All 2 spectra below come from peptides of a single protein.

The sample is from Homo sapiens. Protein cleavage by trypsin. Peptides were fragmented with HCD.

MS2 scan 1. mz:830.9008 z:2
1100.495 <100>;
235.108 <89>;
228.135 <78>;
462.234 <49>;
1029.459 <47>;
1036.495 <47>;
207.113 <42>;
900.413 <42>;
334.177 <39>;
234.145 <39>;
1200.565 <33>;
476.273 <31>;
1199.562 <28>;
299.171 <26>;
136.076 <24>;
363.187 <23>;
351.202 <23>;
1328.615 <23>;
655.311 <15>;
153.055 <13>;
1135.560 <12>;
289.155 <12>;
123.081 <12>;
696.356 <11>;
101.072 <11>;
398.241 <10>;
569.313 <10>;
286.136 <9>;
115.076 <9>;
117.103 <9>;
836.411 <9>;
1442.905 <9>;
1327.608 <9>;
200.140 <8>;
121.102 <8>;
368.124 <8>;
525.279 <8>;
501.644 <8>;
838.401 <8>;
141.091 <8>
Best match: YAVQVAEGM[+15.9949]GYLESK
Assignment confidence: 0.99
Ions assigned: y(2) 234.145; y(3) 363.187; y(4) 476.273; y(6) 696.356; y(8) 900.413; y(9) 1029.459; y(10) 1100.495; y(11) 1199.562; b(2) 235.108; b(3) 334.177; b(4) 462.234; y(8)-CH4SO 836.411; y(10)-CH4SO 1036.495; y(11)-CH4SO 1135.560; y(12)-H2O^2 655.311; a(2) 207.113; internal VQ-CO 200.140; internal VQ 228.135; internal AVQ 299.171; internal AVQV 398.241; imm Q 101.072; imm Y 136.076; y(11) 13C 1200.565

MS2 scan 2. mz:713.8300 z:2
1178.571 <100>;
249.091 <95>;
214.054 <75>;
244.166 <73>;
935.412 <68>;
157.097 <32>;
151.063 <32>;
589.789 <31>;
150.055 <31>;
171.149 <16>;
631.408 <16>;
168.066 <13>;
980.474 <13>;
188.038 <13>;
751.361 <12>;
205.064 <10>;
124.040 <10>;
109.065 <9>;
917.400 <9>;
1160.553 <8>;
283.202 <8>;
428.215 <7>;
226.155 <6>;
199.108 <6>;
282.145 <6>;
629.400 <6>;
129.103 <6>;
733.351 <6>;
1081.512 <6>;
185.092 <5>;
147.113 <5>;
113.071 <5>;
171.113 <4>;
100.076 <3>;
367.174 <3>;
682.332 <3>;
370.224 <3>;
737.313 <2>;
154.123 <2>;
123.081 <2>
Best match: TM[+15.9949]PTTQSFASDPK
Assignment confidence: 0.99
Ions assigned: y(1) 147.113; y(2) 244.166; y(7) 751.361; y(9) 980.474; y(10) 1081.512; y(11) 1178.571; y(11)^2 589.789; b(2) 249.091; y(1)-H2O 129.103; y(2)-H2O 226.155; y(4)-H2O 428.215; y(7)-H2O 733.351; y(11)-H2O 1160.553; b(2)-CH4SO 185.092; b(3)-CH4SO 282.145; internal PT-CO 171.113; internal PT 199.108

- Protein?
  Activated CDC42 kinase 1 (TNK2, Q07912).

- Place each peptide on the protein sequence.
  YAVQVAEGMGYLESK (232-246), TMPTTQSFASDPK (814-826).

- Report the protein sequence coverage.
  The sequence coverage is 28 of 1038 residues, equal to 3%.